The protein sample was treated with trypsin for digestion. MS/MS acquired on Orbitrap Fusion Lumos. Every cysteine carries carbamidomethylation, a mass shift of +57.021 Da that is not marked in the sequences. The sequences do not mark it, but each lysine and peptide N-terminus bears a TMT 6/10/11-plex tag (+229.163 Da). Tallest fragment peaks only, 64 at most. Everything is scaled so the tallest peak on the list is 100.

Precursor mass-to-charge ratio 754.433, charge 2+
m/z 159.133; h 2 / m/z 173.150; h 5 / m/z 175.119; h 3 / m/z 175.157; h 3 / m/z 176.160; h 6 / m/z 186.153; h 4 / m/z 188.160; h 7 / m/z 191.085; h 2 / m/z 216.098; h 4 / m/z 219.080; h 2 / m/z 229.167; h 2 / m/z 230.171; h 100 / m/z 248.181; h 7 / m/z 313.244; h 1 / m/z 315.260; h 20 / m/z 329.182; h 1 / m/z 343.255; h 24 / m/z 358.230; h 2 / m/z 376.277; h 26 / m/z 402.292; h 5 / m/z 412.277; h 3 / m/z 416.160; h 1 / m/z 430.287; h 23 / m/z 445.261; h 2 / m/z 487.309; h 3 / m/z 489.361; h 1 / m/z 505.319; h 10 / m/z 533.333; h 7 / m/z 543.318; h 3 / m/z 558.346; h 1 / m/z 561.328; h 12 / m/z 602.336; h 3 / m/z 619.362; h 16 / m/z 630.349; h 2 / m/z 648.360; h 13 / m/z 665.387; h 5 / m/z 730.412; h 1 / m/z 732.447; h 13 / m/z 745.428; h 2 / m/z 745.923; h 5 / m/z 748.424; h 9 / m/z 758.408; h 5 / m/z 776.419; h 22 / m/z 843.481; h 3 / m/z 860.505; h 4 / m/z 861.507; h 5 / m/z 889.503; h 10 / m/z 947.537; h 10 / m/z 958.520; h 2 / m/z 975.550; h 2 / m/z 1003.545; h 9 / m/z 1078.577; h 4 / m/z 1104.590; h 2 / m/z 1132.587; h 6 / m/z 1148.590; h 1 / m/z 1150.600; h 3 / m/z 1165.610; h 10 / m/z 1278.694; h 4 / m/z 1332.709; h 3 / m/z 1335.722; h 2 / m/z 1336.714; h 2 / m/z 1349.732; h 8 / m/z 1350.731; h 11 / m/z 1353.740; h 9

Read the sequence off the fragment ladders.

The precursor is at m/z 754.433, its charge is 2+, and its neutral mass is 1506.851 Da.

y ladder as read from the C-terminus, with water plus a proton (19.018) as the base:
y1 376.277: +357.259 = K(+229.16)
y2 505.319: +129.042 = E
y3 619.362: +114.043 = N
y4 732.447: +113.085 = L/I
y5 860.505: +128.058 = Q
y6 947.537: +87.032 = S
y7 1078.577: +131.040 = M
y8 1165.610: +87.033 = S
Whole peptide (MH+) minus the last y ion: 342.25 = L/I with the terminal +229.16

With a proton (1.007) as the starting point, the b ladder from the N-terminus reads:
b1 343.255: +342.248 = L/I with the terminal +229.16
b2 430.287: +87.032 = S
b3 561.328: +131.041 = M
b4 648.360: +87.032 = S
b5 776.419: +128.059 = Q
b6 889.503: +113.084 = L/I
b7 1003.545: +114.042 = N
b8 1132.587: +129.042 = E
Step from the last b ion to MH+ less water: 357.26 = K(+229.16)

The peptide LSMSQLNEK is the match, with a theoretical mass of 1506.848 Da. The steps do not tell L from I, so the letters chosen there are not shown by the ladders.

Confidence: 0.99
Marked peaks: internal SM-CO 191.085, internal SQ 216.098, internal SM 219.080, intact tag 230.171, a_1 315.260, internal SQL 329.182, b_1 343.255, y_1 376.277, a_2 402.292, b_2-H2O 412.277, b_2 430.287, y_2-H2O 487.309, y_2 505.319, a_3 533.333, b_3-H2O 543.318, b_3 561.328, y_3-NH3 602.336, y_3 619.362, b_4-H2O 630.349, b_4 648.360, y_4 732.447, parent-H2O++ 745.428, parent-NH3++ 745.923, a_5 748.424, b_5-H2O 758.408, b_5 776.419, y_5-NH3 843.481, y_5 860.505, a_6 861.507, b_6 889.503, y_6 947.537, a_7 975.550, b_7 1003.545, y_7 1078.577, a_8 1104.590, b_8 1132.587, y_8-NH3 1148.590, y_8 1165.610